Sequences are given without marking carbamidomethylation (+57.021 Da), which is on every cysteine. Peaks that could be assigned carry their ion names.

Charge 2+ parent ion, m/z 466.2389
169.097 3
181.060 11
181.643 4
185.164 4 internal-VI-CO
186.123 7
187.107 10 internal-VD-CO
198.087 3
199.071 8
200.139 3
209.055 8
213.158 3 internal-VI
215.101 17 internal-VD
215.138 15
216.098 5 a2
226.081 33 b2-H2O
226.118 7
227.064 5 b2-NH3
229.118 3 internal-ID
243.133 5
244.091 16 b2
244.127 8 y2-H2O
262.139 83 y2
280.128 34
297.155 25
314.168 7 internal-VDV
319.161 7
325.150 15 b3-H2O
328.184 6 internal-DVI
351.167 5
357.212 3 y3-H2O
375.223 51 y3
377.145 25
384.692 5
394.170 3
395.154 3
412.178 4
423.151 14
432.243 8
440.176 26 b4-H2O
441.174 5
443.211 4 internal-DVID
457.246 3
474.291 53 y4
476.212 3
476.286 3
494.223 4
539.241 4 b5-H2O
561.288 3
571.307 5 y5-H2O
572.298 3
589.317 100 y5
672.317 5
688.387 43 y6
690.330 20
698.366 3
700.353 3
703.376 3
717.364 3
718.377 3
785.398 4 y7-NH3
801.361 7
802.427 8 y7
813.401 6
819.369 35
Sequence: ENVDVIDK
ID confidence: very high
Not ruled out: -
Modified residues: none
Precursor error: -2.8 ppm
Share of listed intensity explained: 62%
Bonds covered: 6 of 7
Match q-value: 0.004
Observed mass: 930.463 Da
Stretches of unproven order: D7-K8

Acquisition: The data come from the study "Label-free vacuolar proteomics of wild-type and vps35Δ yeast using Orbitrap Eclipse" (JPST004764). The sample analysed here came from Saccharomyces cerevisiae. Conditions of this sample: strain: BY4741; material: isolated vacuoles; genotype: vps35 deletion; time: stationary phase. Digested with trypsin. The instrument in this experiment was Orbitrap Eclipse; ions were fragmented by HCD.